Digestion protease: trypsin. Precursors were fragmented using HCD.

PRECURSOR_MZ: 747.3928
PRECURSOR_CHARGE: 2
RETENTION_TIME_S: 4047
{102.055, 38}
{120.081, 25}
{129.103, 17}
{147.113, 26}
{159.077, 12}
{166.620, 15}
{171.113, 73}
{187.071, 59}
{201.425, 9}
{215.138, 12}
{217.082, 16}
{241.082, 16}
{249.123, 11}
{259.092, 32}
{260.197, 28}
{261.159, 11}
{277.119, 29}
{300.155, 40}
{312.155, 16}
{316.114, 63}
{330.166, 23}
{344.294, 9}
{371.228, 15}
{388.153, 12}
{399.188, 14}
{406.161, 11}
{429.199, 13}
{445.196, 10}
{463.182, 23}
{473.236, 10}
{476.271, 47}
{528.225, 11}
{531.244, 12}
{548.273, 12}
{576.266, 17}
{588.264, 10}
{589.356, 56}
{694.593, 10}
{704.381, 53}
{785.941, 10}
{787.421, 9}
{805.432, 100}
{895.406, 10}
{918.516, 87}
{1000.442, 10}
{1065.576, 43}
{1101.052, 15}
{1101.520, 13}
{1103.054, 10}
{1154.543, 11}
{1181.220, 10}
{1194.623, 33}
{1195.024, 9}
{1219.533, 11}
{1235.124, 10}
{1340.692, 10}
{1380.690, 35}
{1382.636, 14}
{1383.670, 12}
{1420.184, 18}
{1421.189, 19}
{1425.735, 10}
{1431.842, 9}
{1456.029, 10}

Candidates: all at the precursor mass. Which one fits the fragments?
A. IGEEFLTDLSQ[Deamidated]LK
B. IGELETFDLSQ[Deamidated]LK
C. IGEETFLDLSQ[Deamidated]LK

Answer: A

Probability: 0.99
Peak annotations: 147.113 = y1; 260.197 = y2; 476.271 = y4; 589.356 = y5; 704.381 = y6; 805.432 = y7; 918.516 = y8; 1065.576 = y9; 1194.623 = y10; 1380.690 = y12; 171.113 = b2; 300.155 = b3; 429.199 = b4; 576.266 = b5; 129.103 = y1-H2O; 371.228 = y3-H2O; 787.421 = y7-H2O; 548.273 = a5; 159.077 = GE-CO internal; 187.071 = GE internal; 215.138 = LT internal; 217.082 = TD internal; 241.082 = EE-H2O internal; 249.123 = EF-CO internal; 259.092 = EE internal; 261.159 = FL internal; 277.119 = EF internal; 312.155 = LTD-H2O internal; 316.114 = GEE internal; 330.166 = LTD internal; 388.153 = EEF-H2O internal; 406.161 = EEF internal; 445.196 = DLSQ[Deamidated] internal; 463.182 = GEEF internal; 102.055 = imm E; 120.081 = imm F